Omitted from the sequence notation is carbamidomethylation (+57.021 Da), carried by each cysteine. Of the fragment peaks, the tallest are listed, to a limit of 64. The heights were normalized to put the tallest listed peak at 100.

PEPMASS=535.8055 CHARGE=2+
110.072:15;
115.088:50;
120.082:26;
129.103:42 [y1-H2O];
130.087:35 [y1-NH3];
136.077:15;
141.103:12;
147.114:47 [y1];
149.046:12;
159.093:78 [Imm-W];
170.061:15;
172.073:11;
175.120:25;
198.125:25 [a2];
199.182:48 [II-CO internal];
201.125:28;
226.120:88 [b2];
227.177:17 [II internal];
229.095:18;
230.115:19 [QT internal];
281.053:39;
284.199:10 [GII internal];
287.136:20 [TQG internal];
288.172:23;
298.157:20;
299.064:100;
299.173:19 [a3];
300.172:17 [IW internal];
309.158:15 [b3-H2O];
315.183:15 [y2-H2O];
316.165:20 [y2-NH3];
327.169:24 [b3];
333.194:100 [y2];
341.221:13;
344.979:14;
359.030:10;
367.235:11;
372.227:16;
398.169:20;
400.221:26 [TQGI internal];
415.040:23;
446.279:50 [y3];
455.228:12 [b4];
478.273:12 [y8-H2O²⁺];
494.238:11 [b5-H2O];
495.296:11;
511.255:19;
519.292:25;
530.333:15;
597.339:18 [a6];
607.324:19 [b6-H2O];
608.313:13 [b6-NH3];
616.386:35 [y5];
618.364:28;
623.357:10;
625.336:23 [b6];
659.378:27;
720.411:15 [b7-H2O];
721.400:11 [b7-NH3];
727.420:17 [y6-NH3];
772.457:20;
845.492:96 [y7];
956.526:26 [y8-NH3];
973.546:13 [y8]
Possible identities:
#1 PQTQGIIWK (prob. 99%)
Error: +4.1 ppm
Taxon: Homo sapiens
Stretches of unproven order: G5-I6

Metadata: The biological source of the sample is Homo sapiens. Fragmentation type: HCD.